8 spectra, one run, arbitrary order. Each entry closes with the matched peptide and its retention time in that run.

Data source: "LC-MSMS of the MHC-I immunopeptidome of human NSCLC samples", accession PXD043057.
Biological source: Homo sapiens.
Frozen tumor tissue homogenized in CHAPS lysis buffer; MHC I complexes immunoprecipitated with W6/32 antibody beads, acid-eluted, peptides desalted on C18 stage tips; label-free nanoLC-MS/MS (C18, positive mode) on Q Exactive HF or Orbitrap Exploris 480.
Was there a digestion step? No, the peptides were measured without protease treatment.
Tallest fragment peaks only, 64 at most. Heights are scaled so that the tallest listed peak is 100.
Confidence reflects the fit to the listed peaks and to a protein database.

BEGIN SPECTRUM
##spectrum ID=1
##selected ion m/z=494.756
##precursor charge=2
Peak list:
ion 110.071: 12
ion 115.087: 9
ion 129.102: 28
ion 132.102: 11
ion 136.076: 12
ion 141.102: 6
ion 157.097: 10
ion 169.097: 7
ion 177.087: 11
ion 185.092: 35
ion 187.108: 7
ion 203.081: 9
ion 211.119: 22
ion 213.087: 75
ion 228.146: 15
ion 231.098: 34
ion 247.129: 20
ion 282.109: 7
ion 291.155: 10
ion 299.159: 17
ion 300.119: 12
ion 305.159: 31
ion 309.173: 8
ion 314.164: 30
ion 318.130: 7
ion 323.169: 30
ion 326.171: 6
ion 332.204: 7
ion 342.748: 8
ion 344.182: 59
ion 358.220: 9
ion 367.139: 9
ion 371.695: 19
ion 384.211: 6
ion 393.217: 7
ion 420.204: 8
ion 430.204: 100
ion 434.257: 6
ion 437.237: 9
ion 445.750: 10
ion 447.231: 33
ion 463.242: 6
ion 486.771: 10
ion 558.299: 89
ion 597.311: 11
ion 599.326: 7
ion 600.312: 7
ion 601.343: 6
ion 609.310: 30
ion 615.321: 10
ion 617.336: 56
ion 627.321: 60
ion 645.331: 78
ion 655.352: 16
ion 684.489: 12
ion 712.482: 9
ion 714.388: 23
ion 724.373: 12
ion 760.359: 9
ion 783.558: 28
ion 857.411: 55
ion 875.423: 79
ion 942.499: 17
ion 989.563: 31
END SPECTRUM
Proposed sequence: ARSDKSPDL (prob. 0.99)
Ion assignments:
m/z 132.102: y1
m/z 247.129: y2
m/z 344.182: y3
m/z 228.146: b2
m/z 430.204: b4
m/z 558.299: b5
m/z 645.331: b6
m/z 323.169: b6^2+
m/z 371.695: b7^2+
m/z 857.411: b8
m/z 326.171: y3-18
m/z 211.119: b2-17
m/z 627.321: b6-18
m/z 314.164: b6-18^2+
m/z 724.373: b7-18
m/z 420.204: b8-18^2+
m/z 617.336: a6
m/z 157.097: int. SP-28
m/z 185.092: int. SP
m/z 213.087: int. PD
m/z 282.109: int. SPD-18
m/z 300.119: int. SPD
Recorded at 19.8 min

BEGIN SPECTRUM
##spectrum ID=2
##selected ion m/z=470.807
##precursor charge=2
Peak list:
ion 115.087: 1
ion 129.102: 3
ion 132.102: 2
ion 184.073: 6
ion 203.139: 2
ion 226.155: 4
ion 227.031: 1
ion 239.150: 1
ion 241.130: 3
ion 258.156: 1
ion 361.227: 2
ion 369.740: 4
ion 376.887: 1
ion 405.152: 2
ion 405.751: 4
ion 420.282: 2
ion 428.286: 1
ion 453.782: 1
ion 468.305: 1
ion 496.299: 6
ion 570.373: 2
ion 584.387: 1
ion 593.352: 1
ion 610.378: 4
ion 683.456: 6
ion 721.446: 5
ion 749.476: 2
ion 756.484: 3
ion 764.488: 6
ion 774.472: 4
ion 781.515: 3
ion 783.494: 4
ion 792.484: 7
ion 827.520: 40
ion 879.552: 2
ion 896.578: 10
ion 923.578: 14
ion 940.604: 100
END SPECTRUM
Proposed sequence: TRVRPKAL (prob. 0.99)
Ion assignments:
m/z 132.102: y1
m/z 203.139: y2
m/z 428.286: y4
m/z 584.387: y5
m/z 683.456: y6
m/z 420.282: y7^2+
m/z 258.156: b2
m/z 610.378: b5
m/z 369.740: b6^2+
m/z 241.130: b2-17
m/z 496.299: b4-17
m/z 593.352: b5-17
m/z 721.446: b6-17
m/z 361.227: b6-17^2+
m/z 792.484: b7-17
m/z 940.604: precursor
Recorded at 17.1 min

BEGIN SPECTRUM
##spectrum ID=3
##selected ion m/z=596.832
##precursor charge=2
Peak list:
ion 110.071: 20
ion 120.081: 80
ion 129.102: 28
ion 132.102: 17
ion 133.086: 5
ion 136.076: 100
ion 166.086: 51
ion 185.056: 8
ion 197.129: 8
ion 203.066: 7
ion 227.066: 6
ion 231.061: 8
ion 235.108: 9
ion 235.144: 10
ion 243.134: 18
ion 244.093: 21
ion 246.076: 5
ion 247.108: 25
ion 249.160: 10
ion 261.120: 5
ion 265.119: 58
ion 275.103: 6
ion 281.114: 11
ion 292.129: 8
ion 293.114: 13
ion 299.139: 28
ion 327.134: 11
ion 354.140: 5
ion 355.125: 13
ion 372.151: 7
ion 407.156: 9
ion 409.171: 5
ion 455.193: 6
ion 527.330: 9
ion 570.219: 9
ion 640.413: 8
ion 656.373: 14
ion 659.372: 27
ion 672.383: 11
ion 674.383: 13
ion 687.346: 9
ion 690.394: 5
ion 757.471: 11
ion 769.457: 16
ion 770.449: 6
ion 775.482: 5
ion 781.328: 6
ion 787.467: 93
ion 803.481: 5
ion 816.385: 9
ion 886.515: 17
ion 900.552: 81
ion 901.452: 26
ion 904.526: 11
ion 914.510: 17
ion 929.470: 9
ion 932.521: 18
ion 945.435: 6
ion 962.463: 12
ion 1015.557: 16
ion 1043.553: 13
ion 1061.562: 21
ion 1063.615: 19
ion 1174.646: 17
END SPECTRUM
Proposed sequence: EYIKRLEEL (prob. 0.99)
Ion assignments:
m/z 132.102: y1
m/z 659.372: y5
m/z 787.467: y6
m/z 900.552: y7
m/z 1063.615: y8
m/z 293.114: b2
m/z 690.394: b5
m/z 803.481: b6
m/z 932.521: b7
m/z 1061.562: b8
m/z 243.134: y2-18
m/z 769.457: y6-18
m/z 275.103: b2-18
m/z 672.383: b5-18
m/z 914.510: b7-18
m/z 1043.553: b8-18
m/z 265.119: a2
m/z 775.482: a6
m/z 904.526: a7
m/z 527.330: int. KRLE
m/z 136.076: Imm-Y
Recorded at 46.9 min

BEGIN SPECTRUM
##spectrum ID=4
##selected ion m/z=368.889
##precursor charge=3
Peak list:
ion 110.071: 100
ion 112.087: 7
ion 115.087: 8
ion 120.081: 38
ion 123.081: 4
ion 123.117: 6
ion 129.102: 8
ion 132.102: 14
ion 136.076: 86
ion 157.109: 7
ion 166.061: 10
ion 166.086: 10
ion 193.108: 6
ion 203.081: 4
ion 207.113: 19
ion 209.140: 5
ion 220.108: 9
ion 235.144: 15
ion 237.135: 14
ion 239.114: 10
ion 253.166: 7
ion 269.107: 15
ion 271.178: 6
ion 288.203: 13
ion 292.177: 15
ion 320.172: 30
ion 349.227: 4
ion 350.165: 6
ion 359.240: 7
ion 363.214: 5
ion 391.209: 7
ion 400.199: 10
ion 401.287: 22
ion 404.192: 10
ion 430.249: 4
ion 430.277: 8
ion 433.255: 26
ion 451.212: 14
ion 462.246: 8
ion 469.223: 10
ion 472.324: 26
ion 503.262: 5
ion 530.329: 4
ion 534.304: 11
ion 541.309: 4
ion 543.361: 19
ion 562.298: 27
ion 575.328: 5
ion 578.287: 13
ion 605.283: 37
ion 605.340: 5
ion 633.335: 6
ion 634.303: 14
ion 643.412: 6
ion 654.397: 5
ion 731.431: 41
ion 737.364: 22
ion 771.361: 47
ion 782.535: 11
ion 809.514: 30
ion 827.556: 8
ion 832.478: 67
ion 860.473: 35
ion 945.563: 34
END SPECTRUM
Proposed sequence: RYLEAALRL (prob. 0.99)
Ion assignments:
m/z 132.102: y1
m/z 288.203: y2
m/z 401.287: y3
m/z 472.324: y4
m/z 543.361: y5
m/z 320.172: b2
m/z 433.255: b3
m/z 562.298: b4
m/z 633.335: b5
m/z 271.178: y2-17
m/z 654.397: y6-18
m/z 292.177: a2
m/z 534.304: a4
m/z 605.340: a5
m/z 363.214: precursor-17^3+
m/z 112.087: Imm-R-17
m/z 136.076: Imm-Y
Recorded at 55.3 min

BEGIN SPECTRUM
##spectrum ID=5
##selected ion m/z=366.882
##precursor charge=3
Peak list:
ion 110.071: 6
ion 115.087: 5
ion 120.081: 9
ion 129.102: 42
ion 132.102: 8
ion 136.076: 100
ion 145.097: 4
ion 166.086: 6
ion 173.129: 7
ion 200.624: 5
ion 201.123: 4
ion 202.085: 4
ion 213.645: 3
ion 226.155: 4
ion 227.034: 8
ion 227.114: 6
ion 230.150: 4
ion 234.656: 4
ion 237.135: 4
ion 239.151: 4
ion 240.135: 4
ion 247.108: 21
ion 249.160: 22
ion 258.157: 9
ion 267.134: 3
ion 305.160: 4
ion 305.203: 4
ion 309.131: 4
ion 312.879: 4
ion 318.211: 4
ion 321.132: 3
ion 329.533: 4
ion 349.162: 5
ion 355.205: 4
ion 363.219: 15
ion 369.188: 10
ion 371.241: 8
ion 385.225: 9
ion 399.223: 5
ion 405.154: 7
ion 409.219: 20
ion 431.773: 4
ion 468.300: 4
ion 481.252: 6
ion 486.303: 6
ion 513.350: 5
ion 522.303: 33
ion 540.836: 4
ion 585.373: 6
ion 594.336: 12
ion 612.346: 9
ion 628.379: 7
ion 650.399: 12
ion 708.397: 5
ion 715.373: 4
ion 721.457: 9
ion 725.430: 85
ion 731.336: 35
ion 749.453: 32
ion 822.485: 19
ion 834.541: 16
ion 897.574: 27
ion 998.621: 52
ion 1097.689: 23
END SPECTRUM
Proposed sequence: LYPPDRPKL (prob. 0.99)
Ion assignments:
m/z 132.102: y1
m/z 513.350: y4
m/z 628.379: y5
m/z 725.430: y6
m/z 363.219: y6^2+
m/z 822.485: y7
m/z 708.397: y6-17
m/z 249.160: a2
m/z 369.188: int. PDR
m/z 594.336: int. PDRPK
m/z 136.076: Imm-Y
Recorded at 36.3 min

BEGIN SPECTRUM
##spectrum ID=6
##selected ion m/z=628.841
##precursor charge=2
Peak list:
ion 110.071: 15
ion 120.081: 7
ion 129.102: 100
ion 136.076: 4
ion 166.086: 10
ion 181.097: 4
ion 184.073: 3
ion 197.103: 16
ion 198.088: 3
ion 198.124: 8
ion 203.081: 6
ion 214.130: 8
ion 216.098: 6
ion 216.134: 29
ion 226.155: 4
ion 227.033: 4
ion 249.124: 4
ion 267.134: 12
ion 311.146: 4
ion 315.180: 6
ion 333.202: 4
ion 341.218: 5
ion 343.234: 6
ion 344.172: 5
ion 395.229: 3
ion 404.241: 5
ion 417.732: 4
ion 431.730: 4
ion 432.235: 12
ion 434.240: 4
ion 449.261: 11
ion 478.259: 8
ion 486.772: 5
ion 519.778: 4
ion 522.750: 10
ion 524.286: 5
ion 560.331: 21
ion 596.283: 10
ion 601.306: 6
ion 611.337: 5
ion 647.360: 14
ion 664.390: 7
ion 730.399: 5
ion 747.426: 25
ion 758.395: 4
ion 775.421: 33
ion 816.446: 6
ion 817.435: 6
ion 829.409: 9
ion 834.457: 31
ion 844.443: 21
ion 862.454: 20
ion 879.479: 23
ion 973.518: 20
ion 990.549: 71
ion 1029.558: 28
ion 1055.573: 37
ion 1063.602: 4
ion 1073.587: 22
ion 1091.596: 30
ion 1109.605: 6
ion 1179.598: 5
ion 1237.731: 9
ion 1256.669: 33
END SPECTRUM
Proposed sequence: GRFAKSQSKTF (prob. 0.99)
Ion assignments:
m/z 166.086: y1
m/z 267.134: y2
m/z 395.229: y3
m/z 214.130: b2
m/z 432.235: b4
m/z 560.331: b5
m/z 647.360: b6
m/z 775.421: b7
m/z 862.454: b8
m/z 431.730: b8^2+
m/z 990.549: b9
m/z 1091.596: b10
m/z 249.124: y2-18
m/z 197.103: b2-17
m/z 344.172: b3-17
m/z 315.180: b6-18^2+
m/z 758.395: b7-17
m/z 844.443: b8-18
m/z 973.518: b9-17
m/z 486.772: b9-18^2+
m/z 1073.587: b10-18
m/z 333.202: a3
m/z 404.241: a4
m/z 747.426: a7
m/z 834.457: a8
m/z 1063.602: a10
m/z 1256.669: precursor
m/z 198.088: int. SQ-18
m/z 198.124: int. KS-18
m/z 216.098: int. SQ
m/z 216.134: int. KS
m/z 434.240: int. FAKS
m/z 120.081: Imm-F
Recorded at 20.7 min

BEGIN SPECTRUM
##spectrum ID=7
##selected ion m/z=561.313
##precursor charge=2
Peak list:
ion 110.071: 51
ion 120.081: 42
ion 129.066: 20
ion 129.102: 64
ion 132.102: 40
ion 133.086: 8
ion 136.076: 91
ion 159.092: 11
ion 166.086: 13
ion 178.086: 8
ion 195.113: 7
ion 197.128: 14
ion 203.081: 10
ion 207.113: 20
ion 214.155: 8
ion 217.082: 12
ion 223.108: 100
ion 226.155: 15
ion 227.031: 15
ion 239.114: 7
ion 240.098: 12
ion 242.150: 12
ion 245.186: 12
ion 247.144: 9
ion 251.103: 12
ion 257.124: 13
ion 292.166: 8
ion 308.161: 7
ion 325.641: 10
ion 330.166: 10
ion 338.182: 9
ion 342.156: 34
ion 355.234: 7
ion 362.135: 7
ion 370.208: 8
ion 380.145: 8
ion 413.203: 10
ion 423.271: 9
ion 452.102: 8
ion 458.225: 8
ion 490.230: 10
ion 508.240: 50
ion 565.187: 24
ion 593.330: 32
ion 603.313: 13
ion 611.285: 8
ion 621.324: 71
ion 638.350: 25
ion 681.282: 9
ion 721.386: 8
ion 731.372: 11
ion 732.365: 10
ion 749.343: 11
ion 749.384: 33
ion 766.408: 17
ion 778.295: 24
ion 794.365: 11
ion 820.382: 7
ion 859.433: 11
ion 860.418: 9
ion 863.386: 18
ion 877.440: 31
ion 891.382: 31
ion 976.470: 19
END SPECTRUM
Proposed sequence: KYSEIQQLL (prob. 0.99)
Ion assignments:
m/z 132.102: y1
m/z 245.186: y2
m/z 292.166: b2
m/z 508.240: b4
m/z 621.324: b5
m/z 749.384: b6
m/z 877.440: b7
m/z 355.234: y3-18
m/z 490.230: b4-18
m/z 603.313: b5-18
m/z 731.372: b6-18
m/z 859.433: b7-18
m/z 860.418: b7-17
m/z 593.330: a5
m/z 721.386: a6
m/z 330.166: int. SEI
m/z 362.135: int. YSE-18
m/z 370.208: int. IQQ
m/z 380.145: int. YSE
m/z 458.225: int. SEIQ
m/z 136.076: Imm-Y
Recorded at 60.9 min

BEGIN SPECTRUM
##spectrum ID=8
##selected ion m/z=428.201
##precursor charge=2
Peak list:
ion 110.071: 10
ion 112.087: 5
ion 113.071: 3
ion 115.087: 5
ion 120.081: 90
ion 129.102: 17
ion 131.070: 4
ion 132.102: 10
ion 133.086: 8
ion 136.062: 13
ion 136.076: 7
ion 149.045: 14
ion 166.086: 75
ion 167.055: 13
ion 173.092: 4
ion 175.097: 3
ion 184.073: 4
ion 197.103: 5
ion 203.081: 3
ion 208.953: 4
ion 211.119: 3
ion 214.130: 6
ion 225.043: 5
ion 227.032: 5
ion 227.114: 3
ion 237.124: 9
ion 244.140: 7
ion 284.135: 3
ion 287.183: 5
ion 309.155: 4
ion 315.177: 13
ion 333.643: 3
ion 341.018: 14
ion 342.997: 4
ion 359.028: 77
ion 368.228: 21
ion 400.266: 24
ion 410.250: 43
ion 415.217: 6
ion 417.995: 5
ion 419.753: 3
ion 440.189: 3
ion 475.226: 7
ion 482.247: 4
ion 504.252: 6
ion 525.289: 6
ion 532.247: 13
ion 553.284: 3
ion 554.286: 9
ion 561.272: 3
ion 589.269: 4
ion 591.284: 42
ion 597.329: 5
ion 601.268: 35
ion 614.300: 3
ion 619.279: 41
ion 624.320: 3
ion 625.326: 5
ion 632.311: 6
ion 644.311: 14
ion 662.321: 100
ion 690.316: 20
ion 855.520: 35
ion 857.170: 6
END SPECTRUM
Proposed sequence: GRSSSGSAF (prob. 0.99)
Ion assignments:
m/z 166.086: y1
m/z 237.124: y2
m/z 214.130: b2
m/z 475.226: b5
m/z 532.247: b6
m/z 619.279: b7
m/z 690.316: b8
m/z 197.103: b2-17
m/z 284.135: b3-17
m/z 601.268: b7-18
m/z 504.252: a6
m/z 591.284: a7
m/z 662.321: a8
m/z 112.087: Imm-R-17
m/z 120.081: Imm-F
Recorded at 21.5 min